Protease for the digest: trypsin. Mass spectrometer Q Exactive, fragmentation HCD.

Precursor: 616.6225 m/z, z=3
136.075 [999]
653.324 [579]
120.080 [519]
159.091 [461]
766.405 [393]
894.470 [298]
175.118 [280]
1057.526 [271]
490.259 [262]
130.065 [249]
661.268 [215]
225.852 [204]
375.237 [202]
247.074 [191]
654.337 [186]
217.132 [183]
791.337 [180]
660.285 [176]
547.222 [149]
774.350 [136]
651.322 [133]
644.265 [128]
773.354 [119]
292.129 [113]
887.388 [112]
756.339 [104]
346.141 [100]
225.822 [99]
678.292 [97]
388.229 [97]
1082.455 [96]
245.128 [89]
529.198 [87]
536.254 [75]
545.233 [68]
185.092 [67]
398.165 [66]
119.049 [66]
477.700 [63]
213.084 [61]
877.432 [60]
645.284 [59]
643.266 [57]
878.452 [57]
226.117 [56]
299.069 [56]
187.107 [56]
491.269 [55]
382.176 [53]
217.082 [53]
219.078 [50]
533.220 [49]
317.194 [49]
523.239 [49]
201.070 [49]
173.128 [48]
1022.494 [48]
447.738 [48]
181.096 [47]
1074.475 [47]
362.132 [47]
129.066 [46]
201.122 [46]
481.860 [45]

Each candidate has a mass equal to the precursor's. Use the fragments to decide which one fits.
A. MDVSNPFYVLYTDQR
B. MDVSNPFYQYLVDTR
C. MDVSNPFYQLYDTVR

C, MDVSNPFYQLYDTVR. How many b and y ions match? 10 for A, 13 for B and 15 for C.

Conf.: 99%
Peak labels: 120.080 imm F, 136.075 imm Y, 173.128 TV-CO internal, 175.118 y1, 187.107 VS internal, 201.122 TV internal, 217.082 DT internal, 217.132 PF-CO internal, 219.078 a2, 245.128 PF internal, 247.074 b2, 292.129 YQ internal, 346.141 b3, 375.237 y3, 447.738 y7++, 490.259 y4, 529.198 b5-H2O, 547.222 b5, 644.265 b6, 651.322 y10++, 653.324 y5, 766.405 y6, 791.337 b7, 877.432 y7-NH3, 894.470 y7, 1057.526 y8, 1082.455 b9